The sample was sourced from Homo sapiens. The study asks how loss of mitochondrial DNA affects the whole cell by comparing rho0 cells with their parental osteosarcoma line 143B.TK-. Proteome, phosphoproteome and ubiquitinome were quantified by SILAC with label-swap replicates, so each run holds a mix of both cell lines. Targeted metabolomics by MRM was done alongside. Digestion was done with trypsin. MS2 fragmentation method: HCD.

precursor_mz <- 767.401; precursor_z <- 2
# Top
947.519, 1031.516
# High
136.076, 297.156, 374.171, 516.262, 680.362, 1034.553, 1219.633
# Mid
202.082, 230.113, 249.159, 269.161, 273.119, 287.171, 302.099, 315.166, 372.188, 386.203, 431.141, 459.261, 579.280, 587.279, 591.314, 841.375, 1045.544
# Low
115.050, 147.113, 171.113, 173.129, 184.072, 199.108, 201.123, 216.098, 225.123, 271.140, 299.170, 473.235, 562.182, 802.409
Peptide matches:
- [Carbamyl]-ASIGQSPGLPSTTFK, firm, 99%
PTMs: carbamylation on the N-terminus; Molecular formula: C67H108N18O23; Calculated monoisotopic mass: 1532.7835 Da; Protein match: Regulation of nuclear pre-mRNA domain-containing protein 2 (RPRD2, Q5VT52); Protein positions: 609-623; Neutral mass: 1532.787 Da
Annotated peaks: 115.050 = b1+ | 147.113 = y1+ | 171.113 = int. IG | 173.129 = int. SI-CO | 184.072 = b2-H2O+ | 201.123 = int. SI | 202.082 = b2+ | 216.098 = int. QS | 273.119 = int. GQS | 287.171 = a3+ | 297.156 = b3-H2O+ | 299.170 = int. IGQ | 315.166 = b3+ | 372.188 = b4+ | 386.203 = int. SIGQ | 587.279 = b6+ | 680.362 = y6+ | 947.519 = y9+ | 1034.553 = y10+ | 1219.633 = y12+